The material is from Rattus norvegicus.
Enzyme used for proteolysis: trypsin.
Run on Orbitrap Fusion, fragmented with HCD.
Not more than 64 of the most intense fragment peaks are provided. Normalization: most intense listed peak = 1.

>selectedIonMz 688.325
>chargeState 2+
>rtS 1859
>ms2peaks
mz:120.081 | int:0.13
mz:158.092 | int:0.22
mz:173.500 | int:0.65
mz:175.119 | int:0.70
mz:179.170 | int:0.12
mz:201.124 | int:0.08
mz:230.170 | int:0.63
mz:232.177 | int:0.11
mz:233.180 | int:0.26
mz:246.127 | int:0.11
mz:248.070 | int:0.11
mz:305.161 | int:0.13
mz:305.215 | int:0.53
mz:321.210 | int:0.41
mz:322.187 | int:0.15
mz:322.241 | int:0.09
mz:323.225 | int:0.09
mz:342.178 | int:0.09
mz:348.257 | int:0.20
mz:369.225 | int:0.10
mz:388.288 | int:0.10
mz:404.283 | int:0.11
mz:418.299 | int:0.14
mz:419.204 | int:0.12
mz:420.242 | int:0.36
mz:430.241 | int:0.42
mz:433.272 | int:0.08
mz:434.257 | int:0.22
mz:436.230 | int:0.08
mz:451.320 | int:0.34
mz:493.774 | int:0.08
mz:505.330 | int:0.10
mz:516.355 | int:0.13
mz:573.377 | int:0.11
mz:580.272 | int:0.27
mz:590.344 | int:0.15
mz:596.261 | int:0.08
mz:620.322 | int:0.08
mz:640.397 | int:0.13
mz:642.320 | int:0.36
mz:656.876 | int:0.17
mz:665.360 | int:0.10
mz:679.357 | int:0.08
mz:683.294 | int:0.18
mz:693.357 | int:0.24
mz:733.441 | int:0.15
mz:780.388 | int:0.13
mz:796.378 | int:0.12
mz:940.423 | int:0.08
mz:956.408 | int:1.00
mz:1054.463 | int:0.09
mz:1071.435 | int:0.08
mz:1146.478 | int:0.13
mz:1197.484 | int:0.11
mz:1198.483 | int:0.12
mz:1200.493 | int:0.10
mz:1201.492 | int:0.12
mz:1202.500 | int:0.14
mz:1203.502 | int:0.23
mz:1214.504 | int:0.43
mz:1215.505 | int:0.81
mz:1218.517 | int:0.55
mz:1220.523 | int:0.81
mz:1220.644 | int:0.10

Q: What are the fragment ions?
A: 956.408 y7; 175.119 y1; 305.215 intact tag; 420.242 b1; 580.272 b2; 693.357 b3; 158.092 y1-NH3; 683.294 y5; 322.187 y2; 120.081 imm(F); 305.161 y2-NH3; 780.388 b4; 419.204 y3-NH3; 796.378 y6; 665.360 a3; 1054.463 b6; 436.230 y3; 940.423 b5; 596.261 y4

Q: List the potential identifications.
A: [+304.2071]-DC[+57.0215]ISC[+57.0215]NFR (confident, 99%)

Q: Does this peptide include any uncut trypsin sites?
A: No.

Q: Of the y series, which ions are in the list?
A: y1, y2, y3, y4, y5, y6 and y7.

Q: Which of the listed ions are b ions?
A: b1, b2, b3, b4, b5 and b6.